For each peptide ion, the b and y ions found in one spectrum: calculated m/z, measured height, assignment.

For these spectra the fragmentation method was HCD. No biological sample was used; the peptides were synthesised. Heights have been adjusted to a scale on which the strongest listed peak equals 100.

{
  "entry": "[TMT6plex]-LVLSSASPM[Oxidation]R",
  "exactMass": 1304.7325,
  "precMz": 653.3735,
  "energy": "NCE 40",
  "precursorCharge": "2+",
  "mz_values": [175.119,343.254,419.207,442.323,555.407,642.439,729.471,800.508,887.540,963.493],
  "intensity_values": [55,100,3,78,40,26,27,19,39,4],
  "annotation": ["y(1)","b(1)","y(3)","b(2)","b(3)","b(4)","b(5)","b(6)","b(7)","y(9)"]
}

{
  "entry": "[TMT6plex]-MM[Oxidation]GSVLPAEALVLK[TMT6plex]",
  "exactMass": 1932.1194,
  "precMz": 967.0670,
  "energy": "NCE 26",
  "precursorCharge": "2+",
  "mz_values": [361.211,376.276,489.360,508.246,565.268,588.428,652.300,701.512,751.368,772.549,786.965,864.452,901.592,1032.542,1069.682,1161.585,1182.766,1232.622,1281.834,1345.706,1368.866,1425.888,1444.774,1557.858,1572.923],
  "intensity_values": [17,49,47,11,3,22,10,7,27,16,2,77,5,5,100,11,31,7,8,13,4,10,21,17,8],
  "annotation": ["b(1)","y(1)","y(2)","b(2)","b(3)","y(3)","b(4)","y(4)","b(5)","y(5)","y(13)²⁺","b(6)","y(6)","b(8)","y(8)","b(9)","y(9)","b(10)","y(10)","b(11)","y(11)","y(12)","b(12)","b(13)","y(13)"]
}

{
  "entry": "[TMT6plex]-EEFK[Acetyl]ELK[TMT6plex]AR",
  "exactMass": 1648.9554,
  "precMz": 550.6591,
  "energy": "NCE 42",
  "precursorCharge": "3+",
  "mz_values": [175.119,246.156,302.211,358.753,359.213,403.218,423.274,467.740,488.255,508.327,581.861,603.414,635.324,646.382,702.911,716.498,738.429,805.429,845.541,934.472,1015.646,1047.556,1162.715,1291.757],
  "intensity_values": [100,19,4,44,47,5,6,2,78,12,30,8,38,28,20,11,27,32,12,36,9,10,5,4],
  "annotation": ["y(1)","y(2)","y(3)²⁺","y(4)²⁺","b(1)","b(4)²⁺","y(5)²⁺","b(5)²⁺","b(2)","y(6)²⁺","y(7)²⁺","y(3)","b(3)","y(8)²⁺","b(7)²⁺","y(4)","b(8)²⁺","b(4)","y(5)","b(5)","y(6)","b(6)","y(7)","y(8)"]
}

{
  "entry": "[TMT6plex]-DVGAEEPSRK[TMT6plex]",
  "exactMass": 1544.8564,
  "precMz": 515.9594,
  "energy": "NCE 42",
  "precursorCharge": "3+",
  "mz_values": [266.692,310.208,345.197,358.734,376.276,423.256,444.266,501.287,523.296,551.806,572.324,585.801,601.341,701.367,716.462,830.409,1102.605],
  "intensity_values": [4,2,45,100,41,38,16,31,4,17,55,9,55,61,6,35,4],
  "annotation": ["y(2)²⁺","y(3)²⁺","b(1)","y(4)²⁺","y(1)","y(5)²⁺","b(2)","b(3)","y(7)²⁺","y(8)²⁺","b(4)","b(9)²⁺","y(9)²⁺","b(5)","y(4)","b(6)","y(8)"]
}

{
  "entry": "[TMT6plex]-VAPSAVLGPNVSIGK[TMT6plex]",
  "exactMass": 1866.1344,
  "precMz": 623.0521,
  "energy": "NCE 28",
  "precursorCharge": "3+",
  "mz_values": [329.239,376.276,400.276,433.297,472.292,500.803,546.381,557.345,584.361,633.413,655.398,732.482,754.466,846.525,867.550,924.572,943.577,1000.599,1113.683,1135.667],
  "intensity_values": [2,9,7,89,39,14,35,7,2,100,29,11,66,4,59,61,14,15,2,3],
  "annotation": ["b(1)","y(1)","b(2)","y(2)","y(7)²⁺","y(8)²⁺","y(3)","y(9)²⁺","b(4)","y(4)","b(5)","y(5)","b(6)","y(6)","b(7)","b(8)","y(7)","y(8)","y(9)","b(10)"]
}

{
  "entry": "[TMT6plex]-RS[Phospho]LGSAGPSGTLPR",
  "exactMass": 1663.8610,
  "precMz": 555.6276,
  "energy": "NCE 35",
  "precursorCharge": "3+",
  "mz_values": [175.119,193.639,272.172,277.138,333.681,362.191,364.208,385.256,386.271,392.719,405.707,441.226,469.737,486.303,543.325,590.290,630.357,640.814,697.356,727.410,784.431,855.468,938.466,942.500,999.522,1112.606],
  "intensity_values": [70,22,37,100,8,65,75,16,16,16,40,19,49,21,67,6,89,9,11,91,90,48,7,27,26,14],
  "annotation": ["y(1)","b(1)²⁺","y(2)","b(2)²⁺","b(3)²⁺","b(4)²⁺","y(7)²⁺","y(3)","b(1)","y(8)²⁺","b(5)²⁺","b(6)²⁺","b(7)²⁺","y(4)","y(5)","b(10)²⁺","y(6)","b(11)²⁺","b(12)²⁺","y(7)","y(8)","y(9)","b(7)","y(10)","y(11)","y(12)"]
}